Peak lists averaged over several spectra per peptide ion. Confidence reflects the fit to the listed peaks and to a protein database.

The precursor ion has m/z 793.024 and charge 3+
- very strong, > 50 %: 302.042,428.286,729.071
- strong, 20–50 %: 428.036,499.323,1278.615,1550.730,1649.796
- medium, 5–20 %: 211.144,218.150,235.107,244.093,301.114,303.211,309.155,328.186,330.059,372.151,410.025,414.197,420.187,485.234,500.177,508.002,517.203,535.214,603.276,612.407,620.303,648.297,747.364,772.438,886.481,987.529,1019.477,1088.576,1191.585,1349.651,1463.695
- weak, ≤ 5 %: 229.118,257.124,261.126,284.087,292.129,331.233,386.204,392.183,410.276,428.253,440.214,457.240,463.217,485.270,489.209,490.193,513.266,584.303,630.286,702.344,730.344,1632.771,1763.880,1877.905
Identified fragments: 218.150 is y2+, 331.233 is y3+, 428.286 is y4+, 499.323 is y5+, 612.407 is y6+, 1191.585 is y11+, 1278.615 is y12+, 1349.651 is y13+, 1463.695 is y14+, 235.107 is b2+, 292.129 is b3+, 420.187 is b4+, 535.214 is b5+, 648.297 is b6+, 747.364 is b7+, 410.276 is y4-H2O+, 457.240 is y9-NH3++, 517.203 is b5-H2O+, 630.286 is b6-H2O+, 730.344 is b7-NH3+, 620.303 is a6+, 257.124 is int(AGQ), 301.114 is int(GQD), 328.186 is int(DIV), 372.151 is int(AGQD), 414.197 is int(GQDI)
Top candidate: YAGQDIVS(+79.97)NASC(+57.02)TTNCLAPLAK
Confidence: 0.55
Lower-ranked matches: YAGQDIVSNAS(+79.97)C(+57.02)TTNCLAPLAK, 0.15; YAGQDIVSNASC(+57.02)TT(+79.97)NCLAPLAK, 0.15; YAGQDIVSNASC(+57.02)T(+79.97)TNCLAPLAK, 0.10
The doubt is over which residue is modified.

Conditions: The biological material was derived from Escherichia coli. Peptides were fragmented with HCD.